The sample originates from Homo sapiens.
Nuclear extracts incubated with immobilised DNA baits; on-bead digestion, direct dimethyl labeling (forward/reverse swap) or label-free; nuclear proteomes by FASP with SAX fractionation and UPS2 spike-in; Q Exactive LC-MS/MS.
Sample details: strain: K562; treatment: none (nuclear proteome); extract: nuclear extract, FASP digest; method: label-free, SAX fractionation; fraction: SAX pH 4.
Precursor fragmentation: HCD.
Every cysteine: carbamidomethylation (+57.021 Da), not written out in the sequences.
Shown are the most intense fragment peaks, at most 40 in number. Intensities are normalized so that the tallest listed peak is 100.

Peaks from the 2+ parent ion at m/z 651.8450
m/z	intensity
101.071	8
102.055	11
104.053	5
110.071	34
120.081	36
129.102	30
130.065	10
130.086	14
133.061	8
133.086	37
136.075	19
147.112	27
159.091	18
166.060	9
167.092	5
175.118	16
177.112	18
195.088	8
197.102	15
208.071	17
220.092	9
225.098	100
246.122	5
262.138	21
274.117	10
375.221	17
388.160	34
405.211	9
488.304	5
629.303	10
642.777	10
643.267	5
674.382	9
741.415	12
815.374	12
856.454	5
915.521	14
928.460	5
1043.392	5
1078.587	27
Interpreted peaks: 147.112 -> y1 +K | 262.138 -> y2 +D | 375.221 -> y3 +L | 488.304 -> y4 +I | 674.382 -> y5 +W | 915.521 -> y7 +LQ | 1078.587 -> y8 +Y | 225.098 -> b2 +SH | 388.160 -> b3 +Y | 629.303 -> b5 +LQ | 815.374 -> b6 +W | 928.460 -> b7 +I | 129.102 -> y1-H2O | 130.086 -> y1-NH3 | 197.102 -> a2 | 405.211 -> internal YLQ | 101.071 -> immonium Q | 110.071 -> immonium H | 136.075 -> immonium Y | 159.091 -> immonium W
Proposed peptides:
- SHYLQWILDK (confidence 99%)
Mods: none
Monoisotopic mass: 1301.6768 Da
Share of listed intensity explained: 64%
Protein: Cyclin-C (CCNC, P24863)
Residues: 9-18
Protein's organism: Homo sapiens
Order not fixed by the main ion series: S1-H2, L4-Q5